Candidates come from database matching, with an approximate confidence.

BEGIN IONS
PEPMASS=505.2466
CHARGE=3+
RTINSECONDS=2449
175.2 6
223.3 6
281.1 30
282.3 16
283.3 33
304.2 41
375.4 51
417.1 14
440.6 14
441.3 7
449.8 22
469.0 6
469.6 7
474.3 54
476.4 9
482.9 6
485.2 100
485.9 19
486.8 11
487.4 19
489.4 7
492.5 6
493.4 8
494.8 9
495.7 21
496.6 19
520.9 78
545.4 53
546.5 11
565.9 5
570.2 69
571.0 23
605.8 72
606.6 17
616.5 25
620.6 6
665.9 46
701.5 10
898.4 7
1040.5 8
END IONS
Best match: NGPNEGESLAAVAER (99%)
Calculated mass: 1512.7168 Da; Precursor error: +0.7 ppm; Explained intensity: 62%; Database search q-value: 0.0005; Protein: Phosphoglycerate kinase (pgk, A0A1M6EF15); Protein positions: 67-81; Neutral mass: 1512.718 Da; Order not fixed by the main ion series: N1-L9
Identified fragments:
485.2  b10++
520.9  b11++
605.8  b13++
570.2  b12++
474.3  y4
545.4  y5
375.4  y3
304.2  y2
616.5  y6
449.8  b9++
546.5  y5 iso1
476.4  b10-H2O++
1040.5  b11
898.4  b9
175.2  y1

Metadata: The proteins underwent trypsin digestion. These are CID spectra. Fragment m/z values are accurate only to about 0.5.